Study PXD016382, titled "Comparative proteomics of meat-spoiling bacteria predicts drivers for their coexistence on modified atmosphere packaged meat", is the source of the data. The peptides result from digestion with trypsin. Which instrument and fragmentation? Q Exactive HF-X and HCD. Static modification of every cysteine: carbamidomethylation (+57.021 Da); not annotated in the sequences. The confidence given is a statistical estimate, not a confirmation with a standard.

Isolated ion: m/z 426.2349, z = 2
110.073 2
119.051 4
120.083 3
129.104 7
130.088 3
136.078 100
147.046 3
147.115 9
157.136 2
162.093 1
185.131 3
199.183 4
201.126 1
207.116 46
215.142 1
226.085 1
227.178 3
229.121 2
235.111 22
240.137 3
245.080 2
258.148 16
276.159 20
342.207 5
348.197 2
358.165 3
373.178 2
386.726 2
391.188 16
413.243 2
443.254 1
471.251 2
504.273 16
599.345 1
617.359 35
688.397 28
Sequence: YALLDEK, probability 0.99
PTMs: none; Molecular formula: C39H62N8O13; Theoretical neutral mass: 850.4436 Da; Mass error: +13.6 ppm; Matched intensity: 94%; Bond coverage: 6 of 6; Protein: ROK family protein (RAK27_01630, A0AAW9JLD6); Order not shown by the fragments: none
Peak annotations: 136.078 = Imm-Y | 207.116 = a2 | 617.359 = y5 | 688.397 = y6 | 235.111 = b2 | 276.159 = y2 | 258.148 = y2-H2O | 391.188 = y3 | 504.273 = y4 | 147.115 = y1 | 129.104 = y1-H2O | 342.207 = internal LLD | 199.183 = internal LL-CO | 227.178 = internal LL | 130.088 = y1-NH3 | 185.131 = internal AL | 358.165 = internal LDE | 348.197 = b3 | 245.080 = internal DE | 413.243 = internal ALLD | 157.136 = internal AL-CO | 373.178 = y3-H2O | 229.121 = internal LD | 471.251 = internal LLDE | 599.345 = y5-H2O | 201.126 = internal LD-CO